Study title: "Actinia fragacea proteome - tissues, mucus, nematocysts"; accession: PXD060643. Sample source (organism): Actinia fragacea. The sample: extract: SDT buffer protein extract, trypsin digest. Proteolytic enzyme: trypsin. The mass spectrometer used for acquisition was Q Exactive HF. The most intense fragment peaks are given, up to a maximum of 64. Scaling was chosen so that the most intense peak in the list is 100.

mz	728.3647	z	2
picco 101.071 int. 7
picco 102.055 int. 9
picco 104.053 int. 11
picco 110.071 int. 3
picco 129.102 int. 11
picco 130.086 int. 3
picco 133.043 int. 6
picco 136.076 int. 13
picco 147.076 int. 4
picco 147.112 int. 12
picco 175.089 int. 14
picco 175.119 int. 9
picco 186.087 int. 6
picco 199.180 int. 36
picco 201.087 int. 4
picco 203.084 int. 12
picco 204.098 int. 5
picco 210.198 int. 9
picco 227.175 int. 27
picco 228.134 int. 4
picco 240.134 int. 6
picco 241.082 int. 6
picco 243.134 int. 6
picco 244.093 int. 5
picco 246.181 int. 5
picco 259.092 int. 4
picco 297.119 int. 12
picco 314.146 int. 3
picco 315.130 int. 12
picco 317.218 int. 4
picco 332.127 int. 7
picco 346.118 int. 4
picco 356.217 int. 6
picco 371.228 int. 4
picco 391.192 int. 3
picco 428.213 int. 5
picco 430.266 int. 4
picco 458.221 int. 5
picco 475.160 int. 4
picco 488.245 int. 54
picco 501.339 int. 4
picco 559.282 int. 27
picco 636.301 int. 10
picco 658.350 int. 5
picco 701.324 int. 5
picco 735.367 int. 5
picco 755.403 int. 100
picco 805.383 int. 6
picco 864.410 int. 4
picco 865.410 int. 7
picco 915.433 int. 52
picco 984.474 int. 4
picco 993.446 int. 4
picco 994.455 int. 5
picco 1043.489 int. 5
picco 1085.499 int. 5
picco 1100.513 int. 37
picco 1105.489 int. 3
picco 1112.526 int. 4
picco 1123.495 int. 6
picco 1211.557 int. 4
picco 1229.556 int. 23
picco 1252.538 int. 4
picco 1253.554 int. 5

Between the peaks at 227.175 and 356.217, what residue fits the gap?
Here the gap is 129.042, a match for glutamate (E) with its residue mass of 129.043.

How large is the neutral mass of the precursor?
The calculation (m/z − 1.00728) × 2 returns 1454.715 Da.

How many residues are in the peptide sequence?
Peptide length = 13 residues.

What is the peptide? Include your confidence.
LLEGQC[+57.0215]PVAPSER (confident, 99%)

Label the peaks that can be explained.
- y1, 175.119
- y3, 391.192
- y4, 488.245
- y5, 559.282
- y6, 658.350
- y7, 755.403
- y8, 915.433
- y8^2+, 458.221
- y9, 1043.489
- y10, 1100.513
- y11, 1229.556
- b2, 227.175
- b3, 356.217
- b6, 701.324
- a2, 199.180
- internal GQ, 186.087
- internal LE, 243.134
- internal EGQ-H2O, 297.119
- internal EGQ, 315.130
- internal GQC[+57.0215], 346.118
- internal LEGQ, 428.213
- internal EGQC[+57.0215], 475.160
- immonium Q, 101.071
- immonium E, 102.055
- immonium C(cam), 133.043

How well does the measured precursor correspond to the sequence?
Error in ppm: -2.7 (calculated m/z 728.3667).

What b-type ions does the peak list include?
b2, b3 and b6.

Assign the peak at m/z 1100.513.
m/z 1100.513 is due to y10, that is, the last 10 residues (GQCPVAPSER), charge 1+.

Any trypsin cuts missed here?
Count: 0.